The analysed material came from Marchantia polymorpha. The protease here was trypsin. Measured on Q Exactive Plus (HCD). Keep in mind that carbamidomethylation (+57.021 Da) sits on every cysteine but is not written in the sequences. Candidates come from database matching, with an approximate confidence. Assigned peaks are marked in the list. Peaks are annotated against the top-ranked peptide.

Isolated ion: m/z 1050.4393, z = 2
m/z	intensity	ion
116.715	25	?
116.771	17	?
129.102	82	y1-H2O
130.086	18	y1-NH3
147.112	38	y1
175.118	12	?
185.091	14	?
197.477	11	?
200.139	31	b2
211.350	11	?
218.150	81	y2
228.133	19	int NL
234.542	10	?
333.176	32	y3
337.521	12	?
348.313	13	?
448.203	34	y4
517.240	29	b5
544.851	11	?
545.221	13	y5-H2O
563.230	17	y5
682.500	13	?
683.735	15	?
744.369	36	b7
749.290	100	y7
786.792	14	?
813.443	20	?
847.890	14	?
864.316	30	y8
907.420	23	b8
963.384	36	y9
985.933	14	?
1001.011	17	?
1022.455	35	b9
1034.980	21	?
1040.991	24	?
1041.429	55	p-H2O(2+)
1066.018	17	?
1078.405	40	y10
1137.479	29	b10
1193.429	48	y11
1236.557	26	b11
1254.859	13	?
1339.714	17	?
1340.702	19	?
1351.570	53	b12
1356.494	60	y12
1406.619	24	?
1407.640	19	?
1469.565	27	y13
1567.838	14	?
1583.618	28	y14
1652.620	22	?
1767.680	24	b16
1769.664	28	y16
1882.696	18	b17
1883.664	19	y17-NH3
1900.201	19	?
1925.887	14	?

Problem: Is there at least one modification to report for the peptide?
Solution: No, there is none to report.

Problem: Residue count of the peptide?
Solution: Number of residues: 19.

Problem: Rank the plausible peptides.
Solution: KAMGENLYDDVDGEDDDAK
Estimated confidence: firm
Lower-ranked matches: none found

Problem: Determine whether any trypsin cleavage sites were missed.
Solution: 1 in total, after K1.